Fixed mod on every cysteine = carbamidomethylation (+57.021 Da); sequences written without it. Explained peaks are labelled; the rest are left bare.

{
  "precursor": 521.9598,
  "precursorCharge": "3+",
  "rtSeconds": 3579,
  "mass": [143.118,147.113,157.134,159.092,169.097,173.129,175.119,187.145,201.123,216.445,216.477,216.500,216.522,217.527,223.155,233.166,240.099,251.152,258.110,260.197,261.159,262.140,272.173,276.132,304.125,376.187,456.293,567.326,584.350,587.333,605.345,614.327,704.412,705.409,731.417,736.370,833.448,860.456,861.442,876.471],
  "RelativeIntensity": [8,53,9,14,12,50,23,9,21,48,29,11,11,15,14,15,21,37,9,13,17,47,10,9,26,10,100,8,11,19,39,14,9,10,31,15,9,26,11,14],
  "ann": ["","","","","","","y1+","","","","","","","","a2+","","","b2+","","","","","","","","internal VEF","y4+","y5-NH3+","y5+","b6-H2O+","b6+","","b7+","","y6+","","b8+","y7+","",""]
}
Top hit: HLPASVVEFQPALR (0.99)
PTMs: none | Molecular formula: C72H114N20O19 | Mass error: +0.4 ppm | Intensity explained: 39% | Bonds covered: 7 of 13 | Species: Bos taurus

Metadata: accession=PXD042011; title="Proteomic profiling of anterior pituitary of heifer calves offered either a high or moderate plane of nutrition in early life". Source organism: Bos taurus. Frozen pituitary tissue was bead-homogenised and the protein extracted, then digested with the PreOmics iST kit. Label-free LC-MS/MS used an M-Class UPLC coupled to a Q Exactive HF-X in random order. Proteins were quantified with MaxQuant. Conditions of this sample: material: anterior pituitary; time: 21 weeks of age. For digestion, trypsin was used. The spectra were recorded with HCD fragmentation.